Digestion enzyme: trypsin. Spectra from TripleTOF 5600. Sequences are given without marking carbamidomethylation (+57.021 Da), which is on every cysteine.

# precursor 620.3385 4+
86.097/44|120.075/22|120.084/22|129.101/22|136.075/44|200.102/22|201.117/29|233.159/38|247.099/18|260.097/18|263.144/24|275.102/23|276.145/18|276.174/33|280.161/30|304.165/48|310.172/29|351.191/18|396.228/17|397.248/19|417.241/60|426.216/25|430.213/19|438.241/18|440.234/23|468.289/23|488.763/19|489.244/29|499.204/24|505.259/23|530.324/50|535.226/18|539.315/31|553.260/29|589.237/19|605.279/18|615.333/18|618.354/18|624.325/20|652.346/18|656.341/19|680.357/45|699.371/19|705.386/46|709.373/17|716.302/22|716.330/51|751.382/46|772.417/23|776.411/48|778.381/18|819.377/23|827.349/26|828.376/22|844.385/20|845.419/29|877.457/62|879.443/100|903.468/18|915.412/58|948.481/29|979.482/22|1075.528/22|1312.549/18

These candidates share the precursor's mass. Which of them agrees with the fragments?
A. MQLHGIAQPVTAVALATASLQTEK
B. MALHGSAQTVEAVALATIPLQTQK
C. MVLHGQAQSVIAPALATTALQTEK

MQLHGIAQPVTAVALATASLQTEK, candidate A. Looking at matched b and y ions, we get 13 for A, 0 for B and 2 for C.

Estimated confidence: 0.99
Assignments: 505.26: y4 | 618.35: y5 | 705.39: y6 | 776.41: y7 | 877.46: y8 | 948.48: y9 | 680.36: b6 | 751.38: b7 | 879.44: b8 | 440.23: b8++ | 488.76: b9++ | 624.33: b12++ | 709.37: b14++ | 129.10: y1-H2O | 615.33: b12-H2O++ | 539.32: int. PVTAVA | 86.10: L/I immonium